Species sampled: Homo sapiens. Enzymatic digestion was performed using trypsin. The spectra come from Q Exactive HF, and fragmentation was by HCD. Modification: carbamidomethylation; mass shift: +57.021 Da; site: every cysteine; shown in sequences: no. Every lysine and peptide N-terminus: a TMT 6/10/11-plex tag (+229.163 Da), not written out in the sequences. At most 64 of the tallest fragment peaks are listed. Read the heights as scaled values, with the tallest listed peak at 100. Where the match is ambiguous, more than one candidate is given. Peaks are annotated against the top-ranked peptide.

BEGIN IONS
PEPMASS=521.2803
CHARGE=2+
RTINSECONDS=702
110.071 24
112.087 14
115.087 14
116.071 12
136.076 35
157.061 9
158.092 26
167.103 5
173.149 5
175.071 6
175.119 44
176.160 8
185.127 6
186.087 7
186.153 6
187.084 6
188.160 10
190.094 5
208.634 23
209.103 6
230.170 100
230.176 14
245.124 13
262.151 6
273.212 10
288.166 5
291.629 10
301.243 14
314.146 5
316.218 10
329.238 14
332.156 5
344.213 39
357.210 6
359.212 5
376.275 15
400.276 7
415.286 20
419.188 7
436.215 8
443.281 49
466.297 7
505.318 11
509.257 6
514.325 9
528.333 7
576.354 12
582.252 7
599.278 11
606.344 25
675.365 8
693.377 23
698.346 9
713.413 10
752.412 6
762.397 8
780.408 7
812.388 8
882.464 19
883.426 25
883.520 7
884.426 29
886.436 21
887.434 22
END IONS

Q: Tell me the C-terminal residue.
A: R, arginine.

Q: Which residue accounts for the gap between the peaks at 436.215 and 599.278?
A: The gap comes to 163.063. The residue that fits is tyrosine (Y), residue mass 163.063.

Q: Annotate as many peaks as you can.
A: y(1)+ +R (175.119); y(2)+ +S (262.151); y(4)+ +SS (436.215); y(5)+ +Y (599.278); y(6)+ +V (698.346); b(1)+ +N (344.213); b(2)+ +V (443.281); b(3)+ +Y (606.344); b(4)+ +S (693.377); b(5)+ +S (780.408); y(1)-NH3+ (158.092); y(2)-NH3+ (245.124); y(3)-NH3+ (332.156); y(4)-NH3+ (419.188); y(5)-NH3+ (582.252); y(5)-NH3++ (291.629); b(4)-H2O+ (675.365); b(5)-H2O+ (762.397); a(1)+ (316.218); a(2)+ (415.286); a(5)+ (752.412); SS-H2O internal (157.061); SS internal (175.071); R-NH3 immonium (112.087); Y immonium (136.076); cleaved tag (230.170)

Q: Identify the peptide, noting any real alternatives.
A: NVYSSSR, probability 99%

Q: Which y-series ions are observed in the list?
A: y1, y2, y4, y5 and y6.

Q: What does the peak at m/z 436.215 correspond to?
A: That's y(4)+ at m/z 436.215, in other words the last 4 residues (SSSR), charge 1+.

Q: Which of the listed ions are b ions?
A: b1, b2, b3, b4 and b5.